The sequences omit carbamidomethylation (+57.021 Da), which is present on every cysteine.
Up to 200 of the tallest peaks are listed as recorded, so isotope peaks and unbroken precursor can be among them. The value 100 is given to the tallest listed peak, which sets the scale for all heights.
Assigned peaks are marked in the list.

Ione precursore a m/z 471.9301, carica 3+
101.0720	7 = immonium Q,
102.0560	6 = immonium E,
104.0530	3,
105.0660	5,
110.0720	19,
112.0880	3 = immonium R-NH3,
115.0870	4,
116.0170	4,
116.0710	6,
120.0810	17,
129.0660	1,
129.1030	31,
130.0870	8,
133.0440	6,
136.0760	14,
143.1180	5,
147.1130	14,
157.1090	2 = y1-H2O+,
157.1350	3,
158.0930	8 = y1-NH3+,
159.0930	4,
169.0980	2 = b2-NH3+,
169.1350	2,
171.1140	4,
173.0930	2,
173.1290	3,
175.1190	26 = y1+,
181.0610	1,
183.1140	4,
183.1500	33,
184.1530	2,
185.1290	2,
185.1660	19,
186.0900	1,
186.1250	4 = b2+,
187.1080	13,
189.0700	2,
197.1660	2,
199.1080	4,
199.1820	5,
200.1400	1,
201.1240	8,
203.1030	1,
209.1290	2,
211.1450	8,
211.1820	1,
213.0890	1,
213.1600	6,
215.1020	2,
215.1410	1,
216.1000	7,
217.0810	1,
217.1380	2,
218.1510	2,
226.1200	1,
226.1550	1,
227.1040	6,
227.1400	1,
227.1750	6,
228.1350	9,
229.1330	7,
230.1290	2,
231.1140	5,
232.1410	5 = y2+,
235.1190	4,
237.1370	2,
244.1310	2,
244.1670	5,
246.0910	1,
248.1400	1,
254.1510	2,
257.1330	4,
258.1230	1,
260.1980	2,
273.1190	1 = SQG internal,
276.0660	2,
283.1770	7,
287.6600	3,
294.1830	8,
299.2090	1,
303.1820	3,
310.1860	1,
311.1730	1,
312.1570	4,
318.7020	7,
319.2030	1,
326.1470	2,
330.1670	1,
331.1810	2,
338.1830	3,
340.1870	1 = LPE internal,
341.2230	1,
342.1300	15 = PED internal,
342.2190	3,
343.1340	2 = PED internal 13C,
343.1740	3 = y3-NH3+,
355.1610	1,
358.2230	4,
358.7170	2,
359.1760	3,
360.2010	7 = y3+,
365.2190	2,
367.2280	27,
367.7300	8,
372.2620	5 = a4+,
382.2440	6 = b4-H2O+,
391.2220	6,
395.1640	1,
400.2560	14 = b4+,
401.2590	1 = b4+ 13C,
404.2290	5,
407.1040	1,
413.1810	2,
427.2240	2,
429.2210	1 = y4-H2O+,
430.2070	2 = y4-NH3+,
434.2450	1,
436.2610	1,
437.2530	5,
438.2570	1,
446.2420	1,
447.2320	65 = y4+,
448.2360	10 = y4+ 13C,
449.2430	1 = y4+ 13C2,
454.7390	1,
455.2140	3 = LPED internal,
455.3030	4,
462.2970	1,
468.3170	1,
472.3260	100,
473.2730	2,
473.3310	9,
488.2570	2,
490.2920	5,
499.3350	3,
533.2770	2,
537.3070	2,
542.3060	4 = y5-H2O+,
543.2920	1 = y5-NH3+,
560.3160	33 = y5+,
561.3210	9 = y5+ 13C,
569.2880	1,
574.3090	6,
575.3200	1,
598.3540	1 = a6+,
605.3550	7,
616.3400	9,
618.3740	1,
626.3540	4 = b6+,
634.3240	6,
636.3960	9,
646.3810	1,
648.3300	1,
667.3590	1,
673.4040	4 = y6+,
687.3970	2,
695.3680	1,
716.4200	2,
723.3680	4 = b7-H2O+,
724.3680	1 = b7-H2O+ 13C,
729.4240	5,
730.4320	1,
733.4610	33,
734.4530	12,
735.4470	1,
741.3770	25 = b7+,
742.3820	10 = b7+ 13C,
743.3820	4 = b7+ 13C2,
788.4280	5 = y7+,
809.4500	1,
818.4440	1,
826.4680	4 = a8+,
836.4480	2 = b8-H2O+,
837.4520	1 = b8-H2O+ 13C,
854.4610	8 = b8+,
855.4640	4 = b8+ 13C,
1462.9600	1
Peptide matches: {"KGTLPEDIISQGR": "near certain, 99%"}
Formula: C60H104N18O21; Intensity explained: 32%; Bonds covered: 9 of 12; Source protein: Xanthine phosphoribosyltransferase 1 (NCU05542, Q7S721); Taxon: Neurospora crassa; Observed mass: 1412.768 Da; Order not shown by the fragments: K1-G2, T3-L4, P5-E6

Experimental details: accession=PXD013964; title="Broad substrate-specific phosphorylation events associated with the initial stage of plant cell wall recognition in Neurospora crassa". In terms of species, the sample is from Neurospora crassa. Experimental condition: strain: FGSC 2489; genotype: wild type; medium: Vogel's salts, pre-grown on 2% sucrose; treatment: cellobiose; dose: 0.5%; time: 2 minute. The proteins underwent trypsin digestion. Note that the instrument was Q Exactive.